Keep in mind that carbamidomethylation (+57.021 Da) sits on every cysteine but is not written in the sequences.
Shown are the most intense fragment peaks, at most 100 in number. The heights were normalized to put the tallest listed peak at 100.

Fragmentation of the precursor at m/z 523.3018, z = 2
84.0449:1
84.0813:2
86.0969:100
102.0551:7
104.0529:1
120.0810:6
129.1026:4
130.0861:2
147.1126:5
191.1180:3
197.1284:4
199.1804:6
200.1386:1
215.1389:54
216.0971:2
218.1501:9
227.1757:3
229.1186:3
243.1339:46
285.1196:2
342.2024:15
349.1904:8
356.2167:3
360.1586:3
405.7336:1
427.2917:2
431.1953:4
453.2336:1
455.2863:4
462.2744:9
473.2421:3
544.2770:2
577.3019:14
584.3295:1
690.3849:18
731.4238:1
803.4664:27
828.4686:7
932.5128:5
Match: LEIIDLMAK
Assignment confidence: secure
Modified residues: none
Explained intensity: 92%
Backbone bonds with an ion: 8 of 8
Taxon: Nematostella vectensis
Neutral mass: 1044.589 Da
Order not fixed by the main ion series: none
Marked peaks: 84.04 [E-H2O immonium] | 84.08 [K-NH3 immonium] | 86.10 [L/I immonium] | 102.06 [E immonium] | 104.05 [M immonium] | 129.10 [y(1)-H2O] | 130.09 [y(1)-NH3] | 147.11 [y(1)] | 199.18 [internal II-CO] | 200.14 [y(2)-H2O] | 215.14 [a(2)] | 218.15 [y(2)] | 227.18 [internal II] | 229.12 [internal ID] | 243.13 [b(2)] | 342.20 [internal IID] | 349.19 [y(3)] | 356.22 [b(3)] | 360.16 [internal DLM] | 431.20 [internal DLMA] | 455.29 [internal IIDL] | 462.27 [y(4)] | 473.24 [internal IDLM] | 577.30 [y(5)] | 584.33 [b(5)] | 690.38 [y(6)] | 803.47 [y(7)] | 932.51 [y(8)]

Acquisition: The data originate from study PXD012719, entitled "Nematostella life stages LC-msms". Sample: Nematostella vectensis. The digest was prepared with trypsin. Data were collected on Q Exactive. These are deconvoluted peaks, so an ion of higher charge, the precursor included, can appear at its 1+ m/z.